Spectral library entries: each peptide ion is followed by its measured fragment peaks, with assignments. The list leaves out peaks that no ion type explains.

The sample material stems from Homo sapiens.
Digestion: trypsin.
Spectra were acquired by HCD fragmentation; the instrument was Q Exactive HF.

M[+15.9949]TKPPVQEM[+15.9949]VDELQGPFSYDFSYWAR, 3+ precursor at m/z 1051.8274
101.07/21 "imm(Q)"
120.08/41 "imm(F)"
136.08/31 "imm(Y)"
155.08/22 "internal GP"
175.12/42 "y1"
242.15/18 "internal LQ"
243.13/18 "internal EL"
246.16/23 "y2"
249.09/37 "b2"
377.19/25 "b3"
432.24/29 "y3"
537.75/23 "b9²⁺"
595.30/24 "y4"
644.80/19 "b11²⁺"
682.33/34 "y5"
709.33/20 "b12²⁺"
719.83/23 "y11²⁺"
803.37/20 "y13-H2O²⁺"
829.40/55 "y6"
944.43/62 "y7"
1107.49/73 "y8"
1154.52/19 "b20-NH3²⁺"
1173.56/28 "b10"
1194.53/69 "y9"
1341.59/26 "y10"
1438.66/65 "y11"
1495.67/100 "y12"
1623.71/31 "y13"
Assignment confidence: very high, 99%

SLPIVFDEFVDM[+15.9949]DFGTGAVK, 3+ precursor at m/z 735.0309
120.08/98 "imm(F)"
129.10/9 "y1-H2O"
130.09/11 "y1-NH3"
147.11/24 "y1"
173.13/100 "a2"
183.15/54 "internal LP-CO"
201.12/27 "b2"
211.14/56 "internal LP"
245.08/8 "internal DE"
246.18/14 "y2"
263.07/19 "internal DM[+15.9949]"
263.10/9 "internal FD"
298.18/11 "b3"
310.21/36 "internal PIV"
362.18/9 "internal VFD"
374.24/15 "y4"
378.10/16 "internal DM[+15.9949]D"
392.15/18 "internal FDE"
475.29/9 "y5"
491.22/10 "internal VFDE"
532.31/49 "y6"
572.31/20 "internal PIVFD"
679.38/37 "y7"
701.35/32 "internal PIVFDE"
794.41/38 "y8"
877.45/8 "y9-CH4SO"
941.44/13 "y9"
992.47/27 "y10-CH4SO"
1056.47/41 "y10"
1091.53/7 "y11-CH4SO"
1155.54/10 "y11"
Assignment confidence: very high, 99%